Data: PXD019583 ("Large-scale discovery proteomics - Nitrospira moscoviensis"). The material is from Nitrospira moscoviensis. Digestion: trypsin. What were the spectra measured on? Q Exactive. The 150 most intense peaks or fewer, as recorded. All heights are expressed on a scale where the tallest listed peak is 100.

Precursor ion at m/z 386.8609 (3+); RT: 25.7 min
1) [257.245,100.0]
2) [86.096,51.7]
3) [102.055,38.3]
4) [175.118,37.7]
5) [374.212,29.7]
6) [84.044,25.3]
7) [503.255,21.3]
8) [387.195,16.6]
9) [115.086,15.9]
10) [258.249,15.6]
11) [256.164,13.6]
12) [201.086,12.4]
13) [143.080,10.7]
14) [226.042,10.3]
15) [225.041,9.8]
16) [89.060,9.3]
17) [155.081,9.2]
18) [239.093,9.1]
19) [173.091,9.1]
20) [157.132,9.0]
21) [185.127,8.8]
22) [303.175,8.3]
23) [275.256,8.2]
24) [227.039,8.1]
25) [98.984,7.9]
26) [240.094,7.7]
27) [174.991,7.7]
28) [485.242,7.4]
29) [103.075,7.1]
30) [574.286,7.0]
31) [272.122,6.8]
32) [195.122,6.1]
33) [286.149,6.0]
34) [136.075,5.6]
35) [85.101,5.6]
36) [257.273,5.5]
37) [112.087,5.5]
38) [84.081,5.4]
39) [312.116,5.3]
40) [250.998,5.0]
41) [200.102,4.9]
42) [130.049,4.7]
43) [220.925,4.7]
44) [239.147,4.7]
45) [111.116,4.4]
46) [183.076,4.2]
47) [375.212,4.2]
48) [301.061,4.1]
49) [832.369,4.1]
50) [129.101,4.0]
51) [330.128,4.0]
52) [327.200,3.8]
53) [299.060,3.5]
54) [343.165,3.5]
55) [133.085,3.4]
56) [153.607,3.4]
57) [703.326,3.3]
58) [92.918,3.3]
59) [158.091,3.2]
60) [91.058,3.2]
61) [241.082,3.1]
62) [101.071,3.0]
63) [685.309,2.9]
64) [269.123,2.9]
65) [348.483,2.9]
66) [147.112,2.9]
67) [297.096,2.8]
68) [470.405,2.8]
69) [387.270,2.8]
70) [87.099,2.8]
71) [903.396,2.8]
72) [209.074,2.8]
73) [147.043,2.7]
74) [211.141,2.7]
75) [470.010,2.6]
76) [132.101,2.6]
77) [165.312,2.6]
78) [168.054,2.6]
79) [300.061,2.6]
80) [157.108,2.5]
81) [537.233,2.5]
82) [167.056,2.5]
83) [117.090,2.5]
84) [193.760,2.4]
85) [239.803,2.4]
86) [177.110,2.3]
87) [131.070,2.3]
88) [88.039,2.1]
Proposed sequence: AALAEEAEAQR [0.99]
Precursor mass error: -5.9 ppm; Cleavages seen: 9 of 10; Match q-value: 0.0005; Taxon: Nitrospira moscoviensis; Neutral mass: 1157.561 Da; Stretches of unproven order: none
Fragment assignments:
84.044,Imm-E-H2O
86.096,Imm-L/I
87.099,Imm-L/I 13C
101.071,Imm-Q
102.055,Imm-E
112.087,Imm-R-NH3
115.086,a2
143.080,b2
157.108,y1-H2O
158.091,y1-NH3
175.118,y1
256.164,b3
272.122,internal AEA
286.149,y2-NH3
303.175,y2
312.116,internal AEE-H2O
327.200,b4
330.128,internal AEE
343.165,y6-H2O++
374.212,y3
375.212,y3 13C
485.242,y4-H2O
503.255,y4
574.286,y5
703.326,y6
832.369,y7